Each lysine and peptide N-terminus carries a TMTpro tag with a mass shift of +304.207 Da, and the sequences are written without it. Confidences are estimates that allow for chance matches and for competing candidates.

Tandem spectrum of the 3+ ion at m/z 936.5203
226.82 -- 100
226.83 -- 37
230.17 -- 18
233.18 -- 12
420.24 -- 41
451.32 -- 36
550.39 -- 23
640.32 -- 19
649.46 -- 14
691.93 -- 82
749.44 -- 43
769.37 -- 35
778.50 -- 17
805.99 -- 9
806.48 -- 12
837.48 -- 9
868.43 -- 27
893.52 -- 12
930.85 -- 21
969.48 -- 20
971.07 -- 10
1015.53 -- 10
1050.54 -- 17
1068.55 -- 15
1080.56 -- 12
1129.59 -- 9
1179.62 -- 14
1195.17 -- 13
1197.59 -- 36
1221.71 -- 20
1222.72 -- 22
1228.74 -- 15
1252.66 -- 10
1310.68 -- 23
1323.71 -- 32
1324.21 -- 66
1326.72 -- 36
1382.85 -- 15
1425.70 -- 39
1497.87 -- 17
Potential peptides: {"DGYEVTVEIN(+0.98)GKDEVVK": "99%"}
Mods: deamidation on N10; Calculated monoisotopic mass: 2806.5422 Da; Mass error: -1.1 ppm; Share of listed intensity explained: 58%; Bonds covered: 14 of 16; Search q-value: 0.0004; Measured neutral mass: 2806.539 Da
Explained peaks:
  451.32 y1
  550.39 y2
  649.46 y3
  778.50 y4
  893.52 y5
  1382.85 y7
  691.93 y7²⁺
  1497.87 y8
  749.44 y8²⁺
  805.99 y9²⁺
  420.24 b1
  640.32 b3
  769.37 b4
  868.43 b5
  969.48 b6
  1068.55 b7
  1197.59 b8
  1310.68 b9
  1425.70 b10
  1015.53 b13²⁺
  1129.59 b15²⁺
  1050.54 b7-H2O
  930.85 precursor-NH3³⁺
  806.48 y9²⁺ 13C

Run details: Peptides were produced with trypsin as the protease. Run on Orbitrap Fusion Lumos.